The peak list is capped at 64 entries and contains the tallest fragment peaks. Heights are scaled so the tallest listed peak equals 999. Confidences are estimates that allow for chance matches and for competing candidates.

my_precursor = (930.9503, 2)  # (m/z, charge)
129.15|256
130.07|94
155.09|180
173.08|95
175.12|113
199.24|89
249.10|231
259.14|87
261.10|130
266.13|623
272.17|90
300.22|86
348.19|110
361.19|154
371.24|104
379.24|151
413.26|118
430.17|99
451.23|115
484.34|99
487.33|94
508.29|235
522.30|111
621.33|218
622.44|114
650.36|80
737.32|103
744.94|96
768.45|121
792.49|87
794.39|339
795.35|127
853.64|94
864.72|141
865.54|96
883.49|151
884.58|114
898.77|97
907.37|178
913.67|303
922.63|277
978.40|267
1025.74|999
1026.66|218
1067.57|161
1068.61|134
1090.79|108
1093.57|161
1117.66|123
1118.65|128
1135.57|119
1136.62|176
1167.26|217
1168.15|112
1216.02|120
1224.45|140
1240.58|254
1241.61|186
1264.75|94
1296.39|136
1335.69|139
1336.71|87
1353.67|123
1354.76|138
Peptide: HQLEIFDALGSQACSNK
Estimated probability: 99%
Lower-ranked matches: none
Labelled peaks:
129.15|256 <y(1)-H2O>
130.07|94 <?>
155.09|180 <?>
173.08|95 <?>
175.12|113 <?>
199.24|89 <?>
249.10|231 <b(2)-NH3>
259.14|87 <?>
261.10|130 <y(2)>
266.13|623 <b(2)>
272.17|90 <?>
300.22|86 <?>
348.19|110 <y(3)>
361.19|154 <b(3)-H2O>
371.24|104 <?>
379.24|151 <b(3)>
413.26|118 <?>
430.17|99 <?>
451.23|115 <y(4)>
484.34|99 <?>
487.33|94 <?>
508.29|235 <b(4)>
522.30|111 <y(5)>
621.33|218 <b(5)>
622.44|114 <b(5)+i>
650.36|80 <y(6)>
737.32|103 <y(7)>
744.94|96 <?>
768.45|121 <b(6)>
792.49|87 <?>
794.39|339 <y(8)>
795.35|127 <y(8)+i>
853.64|94 <?>
864.72|141 <?>
865.54|96 <?>
883.49|151 <b(7)>
884.58|114 <?>
898.77|97 <?>
907.37|178 <y(9)>
913.67|303 <?>
922.63|277 <?>
978.40|267 <y(10)>
1025.74|999 <?>
1026.66|218 <?>
1067.57|161 <b(9)>
1068.61|134 <b(9)+i>
1090.79|108 <?>
1093.57|161 <y(11)>
1117.66|123 <?>
1118.65|128 <?>
1135.57|119 <?>
1136.62|176 <?>
1167.26|217 <?>
1168.15|112 <?>
1216.02|120 <?>
1224.45|140 <?>
1240.58|254 <y(12)>
1241.61|186 <y(12)+i>
1264.75|94 <?>
1296.39|136 <?>
1335.69|139 <y(13)-H2O>
1336.71|87 <y(13)-H2O+i>
1353.67|123 <y(13)>
1354.76|138 <?>

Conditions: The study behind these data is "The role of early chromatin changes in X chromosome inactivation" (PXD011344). The sample comes from Mus musculus. Sample details: strain: TX1072 female embryonic stem cell line or derived clone; material: embryonic stem cell nuclear extract; extract: anti-FLAG immunoprecipitation, on-bead digest. Digestion of the proteins employed trypsin. Instrument: Orbitrap Fusion (fragmentation by HCD). Fragment masses are of low resolution, good to about 0.5 m/z.